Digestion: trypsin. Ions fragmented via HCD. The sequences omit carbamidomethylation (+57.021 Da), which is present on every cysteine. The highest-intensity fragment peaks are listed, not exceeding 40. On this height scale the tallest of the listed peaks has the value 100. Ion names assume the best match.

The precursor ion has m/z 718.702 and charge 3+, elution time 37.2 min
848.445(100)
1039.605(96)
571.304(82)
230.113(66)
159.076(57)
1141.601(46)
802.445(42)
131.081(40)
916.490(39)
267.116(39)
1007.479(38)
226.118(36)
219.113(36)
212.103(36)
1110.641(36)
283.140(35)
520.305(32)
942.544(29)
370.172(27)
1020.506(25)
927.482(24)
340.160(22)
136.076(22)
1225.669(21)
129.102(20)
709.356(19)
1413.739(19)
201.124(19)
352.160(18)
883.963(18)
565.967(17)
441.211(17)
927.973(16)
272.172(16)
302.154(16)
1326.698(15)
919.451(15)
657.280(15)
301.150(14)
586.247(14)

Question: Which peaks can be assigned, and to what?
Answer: y2 +PR (272.172); y8 (942.544); y9 +P (1039.605); y9++ (520.305); y10 +A (1110.641); y11 +D (1225.669); y13 +ST (1413.739); y16++ +PNA (848.445); y17++ +A (883.963); y18++ +S (927.482); b2 +SA (159.076); b3 +A (230.113); b4 +A (301.150); b3-H2O (212.103); b4-H2O (283.140); b5-H2O (370.172); b6-H2O (441.211); a2 (131.081); internal PNASTD (586.247)

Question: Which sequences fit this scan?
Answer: SAAASAPNASTDAPPFQLGKPR
P(correct): 99%

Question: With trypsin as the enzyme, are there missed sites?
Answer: Count: 0.

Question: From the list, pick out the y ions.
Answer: y2, y8, y9, y10, y11, y13, y16, y17 and y18.

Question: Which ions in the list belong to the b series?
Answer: b2, b3 and b4.